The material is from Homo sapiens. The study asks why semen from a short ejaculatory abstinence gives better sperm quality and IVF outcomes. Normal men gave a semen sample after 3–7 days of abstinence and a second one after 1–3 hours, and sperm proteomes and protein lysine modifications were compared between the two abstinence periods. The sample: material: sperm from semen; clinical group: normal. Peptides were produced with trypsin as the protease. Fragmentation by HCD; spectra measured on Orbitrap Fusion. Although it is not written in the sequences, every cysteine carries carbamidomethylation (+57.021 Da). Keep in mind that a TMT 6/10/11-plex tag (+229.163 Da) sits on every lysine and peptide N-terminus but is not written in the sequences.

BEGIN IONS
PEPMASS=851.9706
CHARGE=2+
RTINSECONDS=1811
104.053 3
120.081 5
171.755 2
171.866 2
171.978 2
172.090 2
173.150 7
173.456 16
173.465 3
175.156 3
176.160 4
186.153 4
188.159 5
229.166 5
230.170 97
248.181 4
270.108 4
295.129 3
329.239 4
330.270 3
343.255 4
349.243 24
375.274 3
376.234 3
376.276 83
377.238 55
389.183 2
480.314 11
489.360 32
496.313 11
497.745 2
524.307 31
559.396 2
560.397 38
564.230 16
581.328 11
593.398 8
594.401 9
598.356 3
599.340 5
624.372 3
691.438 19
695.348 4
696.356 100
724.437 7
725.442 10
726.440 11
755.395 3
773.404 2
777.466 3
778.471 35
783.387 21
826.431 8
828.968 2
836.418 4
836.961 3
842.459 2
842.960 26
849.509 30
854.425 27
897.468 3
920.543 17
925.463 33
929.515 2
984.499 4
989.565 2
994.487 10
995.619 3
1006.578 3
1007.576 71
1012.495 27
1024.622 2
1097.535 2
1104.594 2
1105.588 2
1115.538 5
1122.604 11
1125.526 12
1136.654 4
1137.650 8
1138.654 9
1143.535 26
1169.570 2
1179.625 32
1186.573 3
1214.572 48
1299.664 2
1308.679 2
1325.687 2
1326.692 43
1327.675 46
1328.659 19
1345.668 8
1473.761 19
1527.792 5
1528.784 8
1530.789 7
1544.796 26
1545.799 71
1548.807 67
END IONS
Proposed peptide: FFGDSAASMAIK
Confidence: very strong, 99%
Modifications: only the fixed ones
Calculated monoisotopic mass: 1701.9166 Da
Share of listed intensity explained: 67%
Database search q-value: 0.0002
Measured neutral mass: 1701.927 Da
Order taken from the database: none
Fragment ions:
ion	m/z
Imm-M	104.053
Imm-F	120.081
whole tag	230.170
a1	349.243
y1	376.276
b1	377.238
y2	489.360
a2	496.313
b2	524.307
y3	560.397
b3	581.328
y4	691.438
b4	696.356
a5	755.395
y5	778.471
b5	783.387
a6	826.431
b6-H2O	836.418
parent-H2O++	842.960
y6	849.509
b6	854.425
a7	897.468
y7	920.543
b7	925.463
a8	984.499
y8-H2O	989.565
b8-H2O	994.487
y8	1007.576
b8	1012.495
y9-H2O	1104.594
y9-H2O M+1	1105.588
a9	1115.538
y9	1122.604
b9-H2O	1125.526
b9	1143.535
y10	1179.625
a10	1186.573
b10	1214.572
y11-H2O	1308.679
y11	1326.692